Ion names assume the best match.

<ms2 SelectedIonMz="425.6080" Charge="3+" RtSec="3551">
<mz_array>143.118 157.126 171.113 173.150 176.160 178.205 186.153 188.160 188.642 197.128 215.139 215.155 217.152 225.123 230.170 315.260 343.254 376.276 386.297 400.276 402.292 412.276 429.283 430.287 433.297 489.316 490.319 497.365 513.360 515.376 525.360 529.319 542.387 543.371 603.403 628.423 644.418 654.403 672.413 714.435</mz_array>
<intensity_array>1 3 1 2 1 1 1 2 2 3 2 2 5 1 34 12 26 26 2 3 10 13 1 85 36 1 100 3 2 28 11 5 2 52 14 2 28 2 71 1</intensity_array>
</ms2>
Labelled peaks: 376.276 -> y1, 188.642 -> y1++, 433.297 -> y2, 217.152 -> y2++, 490.319 -> y3, 603.403 -> y4, 343.254 -> b1, 430.287 -> b2, 543.371 -> b3, 672.413 -> b4, 714.435 -> y5-H2O, 412.276 -> b2-H2O, 525.360 -> b3-H2O, 654.403 -> b4-H2O, 315.260 -> a1, 402.292 -> a2, 515.376 -> a3, 644.418 -> a4, 143.118 -> int(LG-CO), 171.113 -> int(LG), 230.170 -> cleaved tag
Best hit: (tmt)-LSLELGGK(tmt)
ID confidence: almost certain
Elemental formula: C52[13C]8H105N11[15N]2O16
Calculated monoisotopic mass: 1273.8011 Da
Error: +0.8 ppm
Share of listed intensity explained: 93%
Backbone bonds with an ion: 7 of 7
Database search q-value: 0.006
Protein match: 2-aminomuconic semialdehyde dehydrogenase (Aldh8a1, Q8BH00)
Position in protein: 250-257
Species: Mus musculus
Residues the ladder does not order: none

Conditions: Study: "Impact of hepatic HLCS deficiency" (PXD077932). The sample analysed here came from Mus musculus. Sample conditions: run type: fraction series; material: liver; genotype: Hlcs floxed; time: 24 h fasted; tmt mix: eGFP-injected control and iCre-injected Hlcs liver knockout; fraction: 11. Digestion of the proteins employed trypsin. Acquisition: HCD on Orbitrap Fusion Lumos.